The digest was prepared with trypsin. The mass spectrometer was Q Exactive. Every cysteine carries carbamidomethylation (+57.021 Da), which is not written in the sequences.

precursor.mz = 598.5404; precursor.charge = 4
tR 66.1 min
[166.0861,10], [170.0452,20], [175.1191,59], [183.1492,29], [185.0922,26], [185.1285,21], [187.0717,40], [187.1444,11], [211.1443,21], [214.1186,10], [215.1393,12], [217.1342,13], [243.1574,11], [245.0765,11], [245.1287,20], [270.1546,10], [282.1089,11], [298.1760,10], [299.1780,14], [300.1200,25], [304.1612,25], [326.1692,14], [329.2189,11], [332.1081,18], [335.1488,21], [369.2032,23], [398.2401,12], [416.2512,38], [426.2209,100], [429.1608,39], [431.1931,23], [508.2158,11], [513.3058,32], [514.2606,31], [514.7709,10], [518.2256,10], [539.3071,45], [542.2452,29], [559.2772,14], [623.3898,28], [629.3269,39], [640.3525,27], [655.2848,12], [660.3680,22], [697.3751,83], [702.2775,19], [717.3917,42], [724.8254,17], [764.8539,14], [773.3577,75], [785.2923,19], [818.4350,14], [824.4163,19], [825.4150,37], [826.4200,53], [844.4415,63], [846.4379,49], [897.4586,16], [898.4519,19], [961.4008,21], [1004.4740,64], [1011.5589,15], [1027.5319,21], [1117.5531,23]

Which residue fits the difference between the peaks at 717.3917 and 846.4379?
A gap of 129.0462 fits glutamate (E), residue mass 129.0426.

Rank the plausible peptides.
{"KVTSPFGEPSDELCFGTLGGHR": "99%"}

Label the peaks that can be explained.
426.2209: y4
697.3751: y7
773.3577: y14++
1004.4740: y9
844.4415: y8
175.1191: y1
826.4200: y8-H2O
846.4379: b8
539.3071: y5
717.3917: b7
187.0717: int. GE
429.1608: int. EPSD
416.2512: b4
513.3058: b5
542.2452: int. PSDEL
640.3525: y6
185.0922: int. SP
300.1200: int. PSD
431.1931: int. PFGE
1117.5531: y10
369.2032: y3
660.3680: b6
211.1443: b2-NH3
245.1287: int. PF
702.2775: int. PSDELC
332.1081: int. SDE
724.8254: y13++
764.8539: y14-NH3++
559.2772: y10++
818.4350: a8
217.1342: int. PF-CO
398.2401: b4-H2O
215.1393: int. TL
187.1444: int. TL-CO
245.0765: int. DE
329.2189: b3
282.1089: int. PSD-H2O
270.1546: y5++
214.1186: y6+++

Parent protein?
S-methyl-5'-thioadenosine phosphorylase (mtaP, Q1CYL3), residues 30 to 51.

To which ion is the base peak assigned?
m/z 426.2209 is labelled y4, which refers to the last 4 residues (GGHR), charge 1+.